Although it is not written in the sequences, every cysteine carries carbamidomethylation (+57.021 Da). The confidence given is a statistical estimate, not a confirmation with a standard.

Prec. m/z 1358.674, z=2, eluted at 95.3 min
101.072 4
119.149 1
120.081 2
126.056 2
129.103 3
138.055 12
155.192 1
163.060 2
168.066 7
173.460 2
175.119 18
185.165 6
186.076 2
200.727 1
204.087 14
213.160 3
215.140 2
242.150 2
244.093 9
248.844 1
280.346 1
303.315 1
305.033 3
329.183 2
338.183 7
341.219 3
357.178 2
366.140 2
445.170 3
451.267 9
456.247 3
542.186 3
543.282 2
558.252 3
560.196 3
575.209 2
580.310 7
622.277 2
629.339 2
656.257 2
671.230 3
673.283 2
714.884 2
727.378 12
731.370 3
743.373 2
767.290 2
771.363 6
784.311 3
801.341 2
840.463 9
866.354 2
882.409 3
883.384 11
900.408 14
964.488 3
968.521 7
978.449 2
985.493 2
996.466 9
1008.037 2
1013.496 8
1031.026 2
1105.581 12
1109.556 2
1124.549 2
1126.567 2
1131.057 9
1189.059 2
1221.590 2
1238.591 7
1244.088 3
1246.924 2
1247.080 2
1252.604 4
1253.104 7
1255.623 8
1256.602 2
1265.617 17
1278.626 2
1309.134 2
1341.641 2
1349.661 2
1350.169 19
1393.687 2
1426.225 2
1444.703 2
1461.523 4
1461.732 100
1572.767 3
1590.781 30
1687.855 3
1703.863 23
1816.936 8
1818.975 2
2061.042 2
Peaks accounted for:
175.119 → y1 +R
338.183 → y2 +Y
451.267 → y3 +L
580.310 → y4 +E
727.378 → y5 +F
840.463 → y6 +L
968.521 → y7 +Q
1105.581 → y8 +H
1265.617 → y9 +C
1461.732 → y11 +PV
731.370 → y11 2+
1590.781 → y12 +E
1703.863 → y13 +L
1816.936 → y14 +L
1131.057 → y18 2+
1252.604 → y20 2+ +QD
1309.134 → y21 2+ +I
213.160 → b2 +VI
341.219 → b3 +Q
456.247 → b4 +D
543.282 → b5 +S
771.363 → b7 +NN
900.408 → b8 +E
1013.496 → b9 +L
1126.567 → b10 +L
1255.623 → b11 +E
1444.703 → y11-NH3
1572.767 → y12-H2O
964.488 → y15-H2O 2+
1244.088 → y20-NH3 2+
883.384 → b8-NH3
996.466 → b9-NH3
1109.556 → b10-NH3
1238.591 → b11-NH3
1124.549 → b19-H2O 2+
185.165 → a2
743.373 → a7
985.493 → a9
1349.661 → precursor-H2O 2+
1350.169 → precursor-NH3 2+
242.150 → internal IQ
244.093 → internal QD
357.178 → internal IQD
445.170 → internal QDSN
622.277 → internal PVCHQ
101.072 → imm(Q)
120.081 → imm(F)
1253.104 → y20 2+ M+1
What it could be:
* VIQDSNNELLEPVCHQLFELYR, secure
Modifications: only the fixed ones
Molecular formula: C120H186N32O38S
Precursor neutral mass: 2715.333 Da
Order not shown by the fragments: P12-V13

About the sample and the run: The sample was taken from Homo sapiens. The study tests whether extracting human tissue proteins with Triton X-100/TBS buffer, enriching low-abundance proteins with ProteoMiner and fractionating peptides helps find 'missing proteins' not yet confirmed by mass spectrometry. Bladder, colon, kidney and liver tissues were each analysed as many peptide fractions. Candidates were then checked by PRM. Experimental condition: material: bladder tissue; method: LC-MS/MS, Q Exactive HF. Proteins were proteolysed with trypsin. Which fragmentation method? HCD.